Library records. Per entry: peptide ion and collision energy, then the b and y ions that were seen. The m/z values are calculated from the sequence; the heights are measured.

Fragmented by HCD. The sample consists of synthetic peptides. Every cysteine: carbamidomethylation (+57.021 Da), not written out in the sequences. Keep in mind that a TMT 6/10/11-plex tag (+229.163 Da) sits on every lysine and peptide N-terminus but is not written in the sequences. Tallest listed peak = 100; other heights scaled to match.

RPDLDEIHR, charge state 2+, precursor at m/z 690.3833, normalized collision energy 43
```text
175.12 100 = y1
782.42 43 = y6
826.46 43 = b5
386.27 38 = b1
955.50 36 = b6
554.30 33 = y4
598.35 29 = b3
994.50 26 = y8
425.26 22 = y3
478.26 18 = b6(2+)
413.73 16 = b5(2+)
```

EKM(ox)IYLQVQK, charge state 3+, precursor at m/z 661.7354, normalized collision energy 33
```text
504.33 100 = y2
603.40 91 = y3
690.90 88 = b7(2+)
570.33 85 = b5(2+)
626.87 62 = b6(2+)
731.46 62 = y4
376.28 59 = y1
488.80 45 = b4(2+)
844.55 40 = y5
740.44 27 = b8(2+)
1007.61 17 = y6
432.26 14 = b3(2+)
358.74 11 = b2(2+)
359.21 11 = b1
804.47 8 = b9(2+)
1139.65 7 = b5
813.00 6 = y9(2+)
1252.74 6 = b6
302.21 5 = y3(2+)
252.67 4 = y2(2+)
716.47 4 = b2
```

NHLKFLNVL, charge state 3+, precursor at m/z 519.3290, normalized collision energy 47
```text
481.27 100 = b2
344.21 54 = b1
476.31 42 = b4(2+)
241.14 26 = b2(2+)
549.84 13 = b5(2+)
231.17 11 = y2
297.68 11 = b3(2+)
594.36 11 = b3
132.10 6 = y1
345.21 6 = y3
606.39 3 = b6(2+)
663.41 3 = b7(2+)
606.89 1 = y8(2+)
```

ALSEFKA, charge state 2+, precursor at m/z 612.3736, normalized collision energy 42
```text
301.21 100 = b1
630.37 65 = b4
414.29 54 = b2
594.38 40 = y3
810.46 38 = y5
447.31 36 = y2
501.32 35 = b3
923.54 32 = y6
777.43 28 = b5
723.42 18 = y4
567.85 10 = b6(2+)
```

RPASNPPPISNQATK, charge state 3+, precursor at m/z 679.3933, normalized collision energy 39
```text
426.75 100 = b6(2+)
475.27 67 = b7(2+)
378.22 33 = b5(2+)
477.32 33 = y2
548.36 33 = y3
755.44 30 = b5
523.80 23 = b8(2+)
376.28 19 = y1
592.85 16 = y9(2+)
877.49 16 = y6
580.34 14 = b9(2+)
641.37 12 = y10(2+)
386.27 9 = b1
676.42 9 = y4
790.46 9 = y5
1087.63 9 = y8
623.86 7 = b10(2+)
680.88 7 = b11(2+)
744.91 6 = b12(2+)
321.20 4 = b4(2+)
1184.68 4 = y9
544.32 3 = y8(2+)
852.49 3 = b6
990.58 3 = y7
239.17 1 = y2(2+)
780.43 1 = b13(2+)
1159.68 1 = b9
```

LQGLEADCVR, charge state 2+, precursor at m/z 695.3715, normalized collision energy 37
```text
434.22 100 = y3
956.53 56 = b7
175.12 50 = y1
343.25 43 = b1
770.46 39 = b5
471.31 29 = b2
620.28 29 = y5
919.43 29 = y8
1047.49 29 = y9
641.42 28 = b4
528.33 26 = b3
1116.56 15 = b8
841.50 13 = b6
749.32 9 = y6
274.19 7 = y2
549.24 6 = y4
862.41 5 = y7
```

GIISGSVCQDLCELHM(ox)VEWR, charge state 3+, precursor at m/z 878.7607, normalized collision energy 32
```text
843.51 100 = b7
873.40 92 = y6
361.20 85 = y2
744.45 77 = b6
175.12 38 = y1
513.36 38 = b3
1246.63 38 = b10
437.21 31 = y6(2+)
490.24 31 = y3
589.31 31 = y4
736.34 31 = y5
1003.54 31 = b8
400.28 23 = b2
600.39 23 = b4
657.41 23 = b5
694.83 15 = y10(2+)
949.97 15 = b15(2+)
986.49 15 = y7
1115.53 15 = y8
1131.60 15 = b9
1275.56 15 = y9
493.75 8 = y7(2+)
638.28 8 = y9(2+)
896.38 8 = y13(2+)
1359.71 8 = b11
```

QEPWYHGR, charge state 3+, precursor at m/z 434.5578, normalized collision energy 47
```text
358.23 100 = b1
487.27 70 = b2
175.12 35 = y1
232.14 33 = y2
369.20 32 = y3
532.26 19 = y4
185.10 15 = y3(2+)
584.32 9 = b3
718.34 3 = y5
```

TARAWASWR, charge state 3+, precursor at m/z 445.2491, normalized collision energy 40
```text
175.12 100 = y1
519.27 67 = y4
448.23 35 = y3
705.35 32 = y5
776.38 31 = y6
331.22 29 = b1
402.26 27 = b2
279.68 25 = b3(2+)
487.27 15 = b7(2+)
361.20 13 = y2
443.76 12 = b6(2+)
408.24 11 = b5(2+)
502.26 11 = y8(2+)
315.20 5 = b4(2+)
973.54 4 = b7
466.75 2 = y7(2+)
886.51 2 = b6
1003.52 2 = y8
```

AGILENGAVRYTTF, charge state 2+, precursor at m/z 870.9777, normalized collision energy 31
```text
471.31 100 = b3
605.86 82 = b10(2+)
301.21 80 = b1
788.44 76 = b13(2+)
713.44 74 = b5
1270.64 64 = y11
584.40 60 = b4
1028.52 56 = y9
1440.75 52 = y13
358.23 50 = b2
737.91 48 = b12(2+)
955.54 46 = b8
1054.61 42 = b9
1157.56 34 = y10
687.39 32 = b11(2+)
827.48 30 = b6
914.47 22 = y8
267.13 20 = y2
884.50 18 = b7
786.41 12 = y6
857.45 10 = y7
1383.73 10 = y12
166.09 6 = y1
531.24 4 = y4
```

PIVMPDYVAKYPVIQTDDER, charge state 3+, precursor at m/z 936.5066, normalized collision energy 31
```text
1252.68 100 = b18(2+)
868.50 90 = b11(2+)
304.16 87 = y2
1072.53 86 = y9
963.51 81 = y14(2+)
786.96 80 = b10(2+)
882.50 58 = b6
1069.55 58 = y16(2+)
670.42 56 = b4
539.38 44 = b3
1235.59 38 = y10
1195.17 37 = b17(2+)
1135.07 36 = y17(2+)
832.45 30 = y12(2+)
966.56 29 = b13(2+)
419.19 28 = y3
1184.61 28 = y18(2+)
1317.20 26 = b19(2+)
175.12 25 = y1
440.31 22 = b2
1023.10 18 = b14(2+)
1045.56 18 = b7
1087.13 18 = b15(2+)
876.41 16 = y7
796.93 12 = y11(2+)
881.98 11 = y13(2+)
1144.63 11 = b8
635.26 7 = y5
```

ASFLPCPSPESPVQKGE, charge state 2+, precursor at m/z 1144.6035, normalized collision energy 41
```text
535.31 100 = b3
388.24 78 = b2
648.39 49 = b4
301.21 29 = b1
886.52 26 = y6
562.34 21 = y3
690.40 16 = y4
973.55 12 = y7
1199.65 12 = y9
905.48 6 = b6
1383.73 4 = y11
789.47 3 = y5
745.44 2 = b5
1089.56 2 = b8
1102.59 2 = y8
1286.68 2 = y10
```

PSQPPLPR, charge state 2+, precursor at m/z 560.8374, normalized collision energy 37
```text
542.31 100 = b3
175.12 52 = y1
579.36 42 = y5
849.50 40 = b6
272.17 17 = y2
794.45 13 = y7
414.26 11 = b2
639.37 8 = b4
707.42 8 = y6
482.31 6 = y4
736.42 4 = b5
```